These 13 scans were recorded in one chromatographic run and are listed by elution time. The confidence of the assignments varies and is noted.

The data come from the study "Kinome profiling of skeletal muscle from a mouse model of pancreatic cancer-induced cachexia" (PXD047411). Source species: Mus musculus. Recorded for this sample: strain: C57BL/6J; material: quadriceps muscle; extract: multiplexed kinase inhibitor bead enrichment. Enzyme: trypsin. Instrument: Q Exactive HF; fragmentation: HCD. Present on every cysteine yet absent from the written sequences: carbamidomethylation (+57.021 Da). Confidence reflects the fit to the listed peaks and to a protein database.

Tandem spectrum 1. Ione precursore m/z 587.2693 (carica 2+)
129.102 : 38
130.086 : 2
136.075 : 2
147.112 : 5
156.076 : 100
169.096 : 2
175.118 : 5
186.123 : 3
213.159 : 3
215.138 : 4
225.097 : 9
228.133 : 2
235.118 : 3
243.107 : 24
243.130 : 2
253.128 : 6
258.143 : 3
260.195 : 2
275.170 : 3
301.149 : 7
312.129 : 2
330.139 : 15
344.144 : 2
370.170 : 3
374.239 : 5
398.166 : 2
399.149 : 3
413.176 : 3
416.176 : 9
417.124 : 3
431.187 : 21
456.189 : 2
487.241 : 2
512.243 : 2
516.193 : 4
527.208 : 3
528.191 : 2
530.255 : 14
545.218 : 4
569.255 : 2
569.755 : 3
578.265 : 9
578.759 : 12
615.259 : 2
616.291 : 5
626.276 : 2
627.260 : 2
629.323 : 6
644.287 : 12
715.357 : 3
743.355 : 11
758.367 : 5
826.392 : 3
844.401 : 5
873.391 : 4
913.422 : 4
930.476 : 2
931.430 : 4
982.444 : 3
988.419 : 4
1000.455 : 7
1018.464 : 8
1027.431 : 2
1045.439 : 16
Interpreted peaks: 156.076 -> y1 | 169.096 -> b2-NH3 | 186.123 -> b2 | 225.097 -> y2-H2O | 243.107 -> y2 | 301.149 -> b3 | 312.129 -> y3-H2O | 330.139 -> y3 | 344.144 -> int DEV | 398.166 -> b4-H2O | 399.149 -> b4-NH3 | 413.176 -> y4-H2O | 416.176 -> b4 | 417.124 -> int GDDE | 431.187 -> y4 | 512.243 -> y5-H2O | 527.208 -> b5-H2O | 528.191 -> b5-NH3 | 530.255 -> y5 | 545.218 -> b5 | 578.265 -> precursor-H2O^2 | 578.759 -> precursor-NH3^2 | 616.291 -> a6 | 626.276 -> b6-H2O | 627.260 -> b6-NH3 | 629.323 -> y6 | 644.287 -> b6 | 715.357 -> a7 | 743.355 -> b7 | 758.367 -> y7 | 826.392 -> b8-H2O | 844.401 -> b8 | 873.391 -> y8 | 913.422 -> b9-H2O | 931.430 -> b9 | 988.419 -> y9 | 1000.455 -> b10-H2O | 1018.464 -> b10 | 1027.431 -> y10-H2O | 1045.439 -> y10
Proposed sequence: KGDDEVVTSSH
Probability correct: 99%

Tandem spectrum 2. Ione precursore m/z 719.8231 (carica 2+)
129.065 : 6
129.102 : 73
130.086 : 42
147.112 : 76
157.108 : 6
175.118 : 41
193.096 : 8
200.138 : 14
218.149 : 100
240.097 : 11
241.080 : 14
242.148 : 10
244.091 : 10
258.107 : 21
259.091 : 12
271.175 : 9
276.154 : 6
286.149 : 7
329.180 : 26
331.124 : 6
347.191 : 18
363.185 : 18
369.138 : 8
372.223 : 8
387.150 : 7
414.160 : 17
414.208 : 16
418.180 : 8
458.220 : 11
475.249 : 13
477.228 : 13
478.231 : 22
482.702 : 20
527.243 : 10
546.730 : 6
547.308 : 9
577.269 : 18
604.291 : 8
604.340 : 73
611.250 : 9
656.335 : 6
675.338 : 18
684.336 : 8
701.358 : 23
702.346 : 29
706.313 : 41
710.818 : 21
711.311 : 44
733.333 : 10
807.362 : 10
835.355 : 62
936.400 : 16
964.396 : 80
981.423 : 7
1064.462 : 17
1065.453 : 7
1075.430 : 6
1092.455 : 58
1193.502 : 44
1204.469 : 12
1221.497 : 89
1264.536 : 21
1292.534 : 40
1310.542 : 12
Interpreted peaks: 129.102 -> y1-H2O | 130.086 -> y1-NH3 | 147.112 -> y1 | 200.138 -> y2-H2O | 218.149 -> y2 | 240.097 -> int EQ-H2O | 241.080 -> int EE-H2O | 258.107 -> int EQ | 259.091 -> int EE | 286.149 -> b2 | 329.180 -> y3-H2O | 347.191 -> y3 | 369.138 -> int EEQ-H2O | 387.150 -> int EEQ | 414.208 -> b3 | 418.180 -> b6^2 | 458.220 -> y4-NH3 | 475.249 -> y4 | 482.702 -> b7^2 | 546.730 -> b8^2 | 577.269 -> b4 | 604.291 -> y5 | 611.250 -> b9^2 | 706.313 -> b5 | 710.818 -> precursor-H2O^2 | 711.311 -> precursor-NH3^2 | 733.333 -> y6 | 807.362 -> a6 | 835.355 -> b6 | 936.400 -> a7 | 964.396 -> b7 | 1064.462 -> a8 | 1075.430 -> b8-NH3 | 1092.455 -> b8 | 1193.502 -> a9 | 1204.469 -> b9-NH3 | 1221.497 -> b9 | 1264.536 -> y10-H2O | 1292.534 -> b10
Proposed sequence: REQYEEEQEAK
Probability correct: 99%

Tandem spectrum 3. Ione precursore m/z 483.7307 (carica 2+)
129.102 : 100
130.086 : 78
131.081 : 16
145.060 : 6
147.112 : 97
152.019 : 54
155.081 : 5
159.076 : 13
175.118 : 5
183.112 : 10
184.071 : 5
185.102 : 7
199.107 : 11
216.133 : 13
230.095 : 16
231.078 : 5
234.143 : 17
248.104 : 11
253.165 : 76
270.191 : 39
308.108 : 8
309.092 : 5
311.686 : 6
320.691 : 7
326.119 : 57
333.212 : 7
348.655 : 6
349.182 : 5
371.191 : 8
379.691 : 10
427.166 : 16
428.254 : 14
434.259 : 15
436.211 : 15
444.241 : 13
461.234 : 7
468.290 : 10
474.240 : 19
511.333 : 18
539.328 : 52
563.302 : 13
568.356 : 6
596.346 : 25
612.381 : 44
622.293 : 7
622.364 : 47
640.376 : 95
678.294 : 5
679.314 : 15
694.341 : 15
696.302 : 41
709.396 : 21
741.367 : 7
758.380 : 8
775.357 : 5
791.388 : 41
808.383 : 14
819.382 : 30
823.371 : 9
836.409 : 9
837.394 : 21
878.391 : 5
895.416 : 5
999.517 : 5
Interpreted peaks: 129.102 -> y1-H2O | 130.086 -> y1-NH3 | 131.081 -> a2 | 147.112 -> y1 | 159.076 -> b2 | 216.133 -> y2-H2O | 234.143 -> y2 | 333.212 -> y3 | 434.259 -> y4 | 563.302 -> y5 | 694.341 -> y6 | 808.383 -> y7 | 878.391 -> y8-NH3 | 895.416 -> y8
Proposed sequence: ASNMETVSK
Probability correct: 99%

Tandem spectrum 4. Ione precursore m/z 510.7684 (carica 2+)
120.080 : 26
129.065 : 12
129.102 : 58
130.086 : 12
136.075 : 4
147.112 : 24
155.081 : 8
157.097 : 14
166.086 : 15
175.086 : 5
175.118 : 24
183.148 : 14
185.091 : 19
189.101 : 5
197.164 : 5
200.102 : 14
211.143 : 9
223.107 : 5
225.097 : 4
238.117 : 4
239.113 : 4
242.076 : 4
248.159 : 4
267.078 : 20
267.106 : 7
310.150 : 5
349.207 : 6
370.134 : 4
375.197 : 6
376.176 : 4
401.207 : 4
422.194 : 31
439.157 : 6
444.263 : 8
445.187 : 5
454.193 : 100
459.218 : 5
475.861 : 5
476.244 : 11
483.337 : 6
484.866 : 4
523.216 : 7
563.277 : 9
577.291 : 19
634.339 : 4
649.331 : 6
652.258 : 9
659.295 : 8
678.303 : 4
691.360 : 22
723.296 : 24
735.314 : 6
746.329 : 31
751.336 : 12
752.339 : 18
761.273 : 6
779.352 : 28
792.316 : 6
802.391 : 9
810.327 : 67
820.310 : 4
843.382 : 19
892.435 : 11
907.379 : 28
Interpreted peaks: 175.118 -> y1 | 563.277 -> y5 | 678.303 -> y6 | 779.352 -> y7 | 892.435 -> y8
Proposed sequence: KITDVSSDR
Probability correct: 90%

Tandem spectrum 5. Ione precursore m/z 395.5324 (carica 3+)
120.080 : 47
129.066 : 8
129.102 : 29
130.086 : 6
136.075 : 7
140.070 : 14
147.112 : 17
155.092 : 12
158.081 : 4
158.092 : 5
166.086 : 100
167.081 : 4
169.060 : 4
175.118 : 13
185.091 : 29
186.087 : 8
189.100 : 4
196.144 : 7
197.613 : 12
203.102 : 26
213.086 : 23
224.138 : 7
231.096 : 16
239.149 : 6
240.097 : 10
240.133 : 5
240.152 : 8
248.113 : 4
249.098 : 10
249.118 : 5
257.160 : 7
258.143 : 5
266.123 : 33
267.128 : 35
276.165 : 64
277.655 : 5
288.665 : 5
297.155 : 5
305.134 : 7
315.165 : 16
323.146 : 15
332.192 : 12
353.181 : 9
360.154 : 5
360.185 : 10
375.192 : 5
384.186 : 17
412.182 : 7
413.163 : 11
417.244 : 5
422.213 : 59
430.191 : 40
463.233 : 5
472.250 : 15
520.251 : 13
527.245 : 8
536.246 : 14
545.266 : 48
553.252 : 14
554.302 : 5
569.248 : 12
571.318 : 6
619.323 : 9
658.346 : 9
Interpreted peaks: 158.092 -> y1-NH3 | 175.118 -> y1 | 276.165 -> y2 | 297.155 -> b3-H2O | 315.165 -> b3 | 412.182 -> b4-H2O | 413.163 -> b4-NH3 | 430.191 -> b4 | 527.245 -> b5 | 545.266 -> y5 | 658.346 -> y6
Proposed sequence: KGEDPLATD(-h2o)TR
Probability correct: 55%
Competing matches: KGEDPLAT(-h2o)DTR - 30%
Too few site-determining ions to place the modification firmly.

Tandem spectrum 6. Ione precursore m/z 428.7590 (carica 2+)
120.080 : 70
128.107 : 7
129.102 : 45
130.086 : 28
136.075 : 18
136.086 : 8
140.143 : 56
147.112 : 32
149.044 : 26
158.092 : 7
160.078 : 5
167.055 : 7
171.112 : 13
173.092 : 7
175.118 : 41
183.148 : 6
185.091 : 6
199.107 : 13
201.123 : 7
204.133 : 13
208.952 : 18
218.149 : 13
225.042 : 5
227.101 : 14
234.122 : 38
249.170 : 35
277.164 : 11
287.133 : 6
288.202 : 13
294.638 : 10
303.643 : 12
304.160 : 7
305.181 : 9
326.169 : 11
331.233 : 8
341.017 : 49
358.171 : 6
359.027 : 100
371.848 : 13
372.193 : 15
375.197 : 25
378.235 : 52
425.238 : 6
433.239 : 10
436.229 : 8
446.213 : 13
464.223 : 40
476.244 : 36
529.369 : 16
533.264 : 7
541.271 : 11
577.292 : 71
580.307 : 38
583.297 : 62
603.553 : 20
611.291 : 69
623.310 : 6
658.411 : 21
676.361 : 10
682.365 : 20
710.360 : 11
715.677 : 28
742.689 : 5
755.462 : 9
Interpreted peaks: 129.102 -> y1-H2O | 130.086 -> y1-NH3 | 147.112 -> y1 | 171.112 -> a2 | 199.107 -> b2 | 201.123 -> y2-NH3 | 218.149 -> y2 | 331.233 -> y3 | 378.235 -> y7^2 | 529.369 -> y5 | 658.411 -> y6 | 755.462 -> y7
Proposed sequence: TPEVVLAK
Probability correct: 99%

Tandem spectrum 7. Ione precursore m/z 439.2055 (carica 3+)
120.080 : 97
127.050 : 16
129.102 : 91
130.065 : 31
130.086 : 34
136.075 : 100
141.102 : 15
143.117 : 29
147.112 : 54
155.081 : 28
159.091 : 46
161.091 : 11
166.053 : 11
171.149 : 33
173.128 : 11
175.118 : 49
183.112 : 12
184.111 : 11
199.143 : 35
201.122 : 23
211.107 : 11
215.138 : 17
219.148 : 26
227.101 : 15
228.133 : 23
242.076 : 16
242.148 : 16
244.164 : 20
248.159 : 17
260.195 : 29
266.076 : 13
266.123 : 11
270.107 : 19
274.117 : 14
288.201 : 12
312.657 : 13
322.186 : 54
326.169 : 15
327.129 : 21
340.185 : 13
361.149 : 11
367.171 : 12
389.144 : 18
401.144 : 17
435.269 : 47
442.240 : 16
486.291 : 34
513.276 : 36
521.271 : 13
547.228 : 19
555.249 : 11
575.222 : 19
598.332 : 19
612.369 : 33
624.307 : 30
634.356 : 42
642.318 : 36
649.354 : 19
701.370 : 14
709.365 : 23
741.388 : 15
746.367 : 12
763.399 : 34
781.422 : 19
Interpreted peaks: 120.080 -> imm(F) | 127.050 -> b2-H2O | 129.102 -> y1-H2O | 130.086 -> y1-NH3 | 147.112 -> y1 | 159.091 -> imm(W) | 242.076 -> b3 | 248.159 -> y2 | 266.123 -> int AGH | 312.657 -> y6-H2O^2 | 361.149 -> a4 | 367.171 -> int AGHT | 389.144 -> b4 | 442.240 -> y4 | 513.276 -> y5 | 547.228 -> a5 | 575.222 -> b5 | 624.307 -> y6-H2O | 642.318 -> y6 | 741.388 -> y7
Proposed sequence: GSD(-h2o)FWVEAGHTK
Probability correct: 45%
Competing matches: GS(-h2o)DFWVEAGHTK - 40%
Too few site-determining ions to place the modification firmly.

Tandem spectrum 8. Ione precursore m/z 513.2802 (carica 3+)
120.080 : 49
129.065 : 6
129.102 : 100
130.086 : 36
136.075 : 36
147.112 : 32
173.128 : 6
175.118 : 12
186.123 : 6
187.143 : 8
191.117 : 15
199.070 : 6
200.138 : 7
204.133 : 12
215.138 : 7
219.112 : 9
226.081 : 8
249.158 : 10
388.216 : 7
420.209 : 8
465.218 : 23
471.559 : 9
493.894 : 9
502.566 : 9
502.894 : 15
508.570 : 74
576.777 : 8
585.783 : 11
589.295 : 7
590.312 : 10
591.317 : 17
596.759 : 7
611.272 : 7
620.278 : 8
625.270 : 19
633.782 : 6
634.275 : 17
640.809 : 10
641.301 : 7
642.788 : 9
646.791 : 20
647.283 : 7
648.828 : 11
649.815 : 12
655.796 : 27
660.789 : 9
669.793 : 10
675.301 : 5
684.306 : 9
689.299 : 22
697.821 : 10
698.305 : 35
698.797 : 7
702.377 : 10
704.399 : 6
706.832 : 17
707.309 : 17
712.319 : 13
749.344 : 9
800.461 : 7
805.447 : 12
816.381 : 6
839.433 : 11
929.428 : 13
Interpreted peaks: 175.118 -> y1 | 589.295 -> y5 | 590.312 -> b10^2 | 591.317 -> y10^2 | 648.828 -> y11^2 | 702.377 -> y6 | 839.433 -> y7
Proposed sequence: LKDTQLHLDDALR
Probability correct: 90%

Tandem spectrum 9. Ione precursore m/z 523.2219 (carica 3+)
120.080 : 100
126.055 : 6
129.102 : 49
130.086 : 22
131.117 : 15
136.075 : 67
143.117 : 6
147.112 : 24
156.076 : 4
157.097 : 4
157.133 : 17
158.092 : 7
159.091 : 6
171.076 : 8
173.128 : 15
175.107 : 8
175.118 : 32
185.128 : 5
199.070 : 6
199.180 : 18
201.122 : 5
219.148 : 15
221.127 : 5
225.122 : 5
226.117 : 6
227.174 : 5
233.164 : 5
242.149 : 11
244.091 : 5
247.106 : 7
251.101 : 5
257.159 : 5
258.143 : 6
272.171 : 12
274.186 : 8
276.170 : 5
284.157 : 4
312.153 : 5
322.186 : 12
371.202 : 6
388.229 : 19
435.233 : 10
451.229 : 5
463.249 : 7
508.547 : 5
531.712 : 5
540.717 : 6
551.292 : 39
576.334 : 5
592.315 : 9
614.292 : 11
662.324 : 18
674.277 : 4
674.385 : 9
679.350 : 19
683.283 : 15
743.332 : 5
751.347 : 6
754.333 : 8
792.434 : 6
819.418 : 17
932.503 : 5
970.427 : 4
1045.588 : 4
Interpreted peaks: 120.080 -> imm(F) | 136.075 -> imm(Y) | 158.092 -> y1-NH3 | 175.107 -> a2 | 175.118 -> y1 | 226.117 -> y3^2 | 322.186 -> y2 | 451.229 -> y3 | 531.712 -> y8-H2O^2 | 540.717 -> y8^2 | 614.292 -> y4 | 674.277 -> y11-H2O^2 | 683.283 -> y11^2 | 743.332 -> y5
Proposed sequence: TTGLDEGLEYEFR and a calcium ion in place of two protons (+37.947 Da), position not fixed by the fragments
Probability correct: 90%

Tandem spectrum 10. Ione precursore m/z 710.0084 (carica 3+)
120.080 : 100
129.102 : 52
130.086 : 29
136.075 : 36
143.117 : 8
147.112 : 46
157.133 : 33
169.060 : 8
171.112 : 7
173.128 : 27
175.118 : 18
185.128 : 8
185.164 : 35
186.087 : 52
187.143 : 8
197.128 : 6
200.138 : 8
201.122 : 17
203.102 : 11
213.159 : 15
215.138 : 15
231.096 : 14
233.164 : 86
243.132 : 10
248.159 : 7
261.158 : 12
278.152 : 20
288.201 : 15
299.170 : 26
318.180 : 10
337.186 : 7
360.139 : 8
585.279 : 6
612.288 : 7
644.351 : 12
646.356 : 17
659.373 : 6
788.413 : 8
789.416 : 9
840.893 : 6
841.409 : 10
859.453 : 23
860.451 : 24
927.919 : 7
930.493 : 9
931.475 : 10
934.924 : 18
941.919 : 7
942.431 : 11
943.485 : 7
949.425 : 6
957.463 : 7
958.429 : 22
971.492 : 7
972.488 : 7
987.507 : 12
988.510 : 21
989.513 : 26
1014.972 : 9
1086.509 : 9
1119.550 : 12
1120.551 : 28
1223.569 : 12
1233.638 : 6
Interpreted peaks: 129.102 -> y1-H2O | 130.086 -> y1-NH3 | 136.075 -> imm(Y) | 147.112 -> y1 | 185.164 -> a2 | 213.159 -> b2 | 931.475 -> y9 | 949.425 -> y18-H2O^2 | 958.429 -> y18^2 | 1014.972 -> y19^2
Proposed sequence: VLAENEYGIGLPAETAESVK and a potassium ion in place of a proton (+37.956 Da), position not fixed by the fragments
Probability correct: 30%

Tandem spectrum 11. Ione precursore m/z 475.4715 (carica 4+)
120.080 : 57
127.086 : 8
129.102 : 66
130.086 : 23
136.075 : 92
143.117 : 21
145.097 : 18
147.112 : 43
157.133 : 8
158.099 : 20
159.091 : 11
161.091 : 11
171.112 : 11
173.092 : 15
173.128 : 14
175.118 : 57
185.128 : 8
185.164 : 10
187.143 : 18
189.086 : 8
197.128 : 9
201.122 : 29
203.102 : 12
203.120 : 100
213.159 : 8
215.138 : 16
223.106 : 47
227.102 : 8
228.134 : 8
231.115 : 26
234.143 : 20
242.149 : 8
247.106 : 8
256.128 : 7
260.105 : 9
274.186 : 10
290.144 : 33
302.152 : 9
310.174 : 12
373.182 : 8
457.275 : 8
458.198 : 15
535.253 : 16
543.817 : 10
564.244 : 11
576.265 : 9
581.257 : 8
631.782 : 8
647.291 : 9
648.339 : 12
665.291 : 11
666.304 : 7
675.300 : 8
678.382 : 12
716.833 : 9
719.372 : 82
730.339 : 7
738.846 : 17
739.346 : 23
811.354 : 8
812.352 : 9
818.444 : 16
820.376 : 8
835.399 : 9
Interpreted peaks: 129.102 -> y1-H2O | 130.086 -> y1-NH3 | 136.075 -> imm(Y) | 145.097 -> a2 | 147.112 -> y1 | 173.092 -> b2 | 310.174 -> y2 | 581.257 -> y9^2 | 631.782 -> y10^2 | 730.339 -> y12-NH3^2 | 738.846 -> y12^2 | 739.346 -> y12^2+i | 820.376 -> y13^2
Proposed sequence: ATSYTITSLIENQEYK, carrying a calcium ion in place of two protons (+37.947 Da) at an undetermined site
Probability correct: 40%

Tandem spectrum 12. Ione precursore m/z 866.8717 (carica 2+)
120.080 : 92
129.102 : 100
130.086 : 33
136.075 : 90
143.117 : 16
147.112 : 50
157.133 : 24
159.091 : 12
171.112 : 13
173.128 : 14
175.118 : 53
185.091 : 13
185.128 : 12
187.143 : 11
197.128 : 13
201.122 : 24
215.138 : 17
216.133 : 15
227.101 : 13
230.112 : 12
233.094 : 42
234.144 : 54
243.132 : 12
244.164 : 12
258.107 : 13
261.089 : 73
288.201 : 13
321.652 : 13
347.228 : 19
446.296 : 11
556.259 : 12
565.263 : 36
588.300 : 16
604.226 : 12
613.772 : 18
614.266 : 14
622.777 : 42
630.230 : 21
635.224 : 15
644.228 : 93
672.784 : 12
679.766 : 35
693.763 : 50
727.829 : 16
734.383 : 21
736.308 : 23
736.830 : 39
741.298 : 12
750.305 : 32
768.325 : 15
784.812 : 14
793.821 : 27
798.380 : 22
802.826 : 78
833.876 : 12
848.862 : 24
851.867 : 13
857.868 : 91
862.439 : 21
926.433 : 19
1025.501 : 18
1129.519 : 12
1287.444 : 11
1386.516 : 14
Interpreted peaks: 129.102 -> y1-H2O | 130.086 -> y1-NH3 | 147.112 -> y1 | 216.133 -> y2-H2O | 233.094 -> a2 | 234.144 -> y2 | 261.089 -> b2 | 347.228 -> y3 | 446.296 -> y4 | 556.259 -> y10-H2O^2 | 565.263 -> y10^2 | 604.226 -> b5 | 613.772 -> y11-H2O^2 | 614.266 -> y11-NH3^2 | 622.777 -> y11^2 | 727.829 -> y13-H2O^2 | 736.830 -> y13^2 | 857.868 -> precursor-H2O^2 | 1129.519 -> y10 | 1287.444 -> b11 | 1386.516 -> b12
Proposed sequence: MEIDDLASNMEVISK with a calcium ion in place of two protons (+37.947 Da); the site is not settled
Probability correct: 90%

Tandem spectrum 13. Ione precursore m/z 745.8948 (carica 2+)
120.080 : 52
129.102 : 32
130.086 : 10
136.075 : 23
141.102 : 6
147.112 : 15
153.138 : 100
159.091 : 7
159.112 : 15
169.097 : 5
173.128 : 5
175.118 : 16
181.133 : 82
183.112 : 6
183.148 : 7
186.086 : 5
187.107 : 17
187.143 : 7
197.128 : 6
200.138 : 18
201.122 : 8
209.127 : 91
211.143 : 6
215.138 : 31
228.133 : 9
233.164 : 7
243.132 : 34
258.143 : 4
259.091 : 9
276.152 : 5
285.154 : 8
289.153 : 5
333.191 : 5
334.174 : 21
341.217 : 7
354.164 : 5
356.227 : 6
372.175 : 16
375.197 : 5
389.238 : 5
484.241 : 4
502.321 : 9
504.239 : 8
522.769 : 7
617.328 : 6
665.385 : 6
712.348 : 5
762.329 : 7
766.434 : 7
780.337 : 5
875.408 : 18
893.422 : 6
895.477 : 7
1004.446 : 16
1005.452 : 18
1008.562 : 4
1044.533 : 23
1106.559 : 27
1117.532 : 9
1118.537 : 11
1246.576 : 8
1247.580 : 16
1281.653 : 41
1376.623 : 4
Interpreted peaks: 120.080 -> imm(F) | 129.102 -> y1-H2O | 130.086 -> y1-NH3 | 147.112 -> y1 | 159.091 -> imm(W) | 159.112 -> a2 | 169.097 -> b2-H2O | 187.107 -> b2 | 333.191 -> y2 | 334.174 -> b3 | 522.769 -> y9^2 | 1044.533 -> y9
Proposed sequence: SVFLPADTVVEWK
Probability correct: 80%